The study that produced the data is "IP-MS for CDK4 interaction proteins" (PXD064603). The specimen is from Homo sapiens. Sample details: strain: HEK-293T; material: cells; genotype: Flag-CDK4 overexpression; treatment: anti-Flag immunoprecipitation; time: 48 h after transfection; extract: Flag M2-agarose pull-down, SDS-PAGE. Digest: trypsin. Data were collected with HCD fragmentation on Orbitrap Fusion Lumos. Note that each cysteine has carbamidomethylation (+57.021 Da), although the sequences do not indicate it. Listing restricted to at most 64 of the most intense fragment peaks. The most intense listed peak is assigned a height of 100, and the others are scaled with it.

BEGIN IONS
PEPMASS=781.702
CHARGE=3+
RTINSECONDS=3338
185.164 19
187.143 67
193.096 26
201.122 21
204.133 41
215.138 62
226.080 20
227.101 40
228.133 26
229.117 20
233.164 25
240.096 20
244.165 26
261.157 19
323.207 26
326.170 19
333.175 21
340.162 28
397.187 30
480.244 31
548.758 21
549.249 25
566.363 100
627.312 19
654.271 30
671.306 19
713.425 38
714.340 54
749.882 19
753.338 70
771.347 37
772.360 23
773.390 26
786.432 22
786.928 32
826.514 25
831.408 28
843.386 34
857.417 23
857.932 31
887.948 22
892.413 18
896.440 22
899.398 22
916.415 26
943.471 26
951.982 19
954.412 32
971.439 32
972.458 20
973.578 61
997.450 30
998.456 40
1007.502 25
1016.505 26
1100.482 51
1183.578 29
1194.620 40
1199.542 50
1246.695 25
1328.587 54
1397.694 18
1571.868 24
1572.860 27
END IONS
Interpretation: ENSPFLNNVEVEQESFFEGK
Conf.: 99%
Elemental formula: C104H151N25O37
Theoretical neutral mass: 2342.0703 Da
Share of listed intensity explained: 31%
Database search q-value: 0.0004
Source protein: Solute carrier family 12 member 7 (SLC12A7, Q9Y666)
Residues the ladder does not order: E1-N7, G19-K20
Peak assignments:
204.133: y2
226.080: b2-H2O
333.175: y3
480.244: y4
627.312: y5
671.306: b6-NH3
714.340: y6
771.347: y13^2
843.386: y7
899.398: b8-NH3
916.415: b8
954.412: y8-NH3
971.439: y8
997.450: b9-H2O
998.456: b9-NH3
1100.482: y9
1199.542: y10
1328.587: y11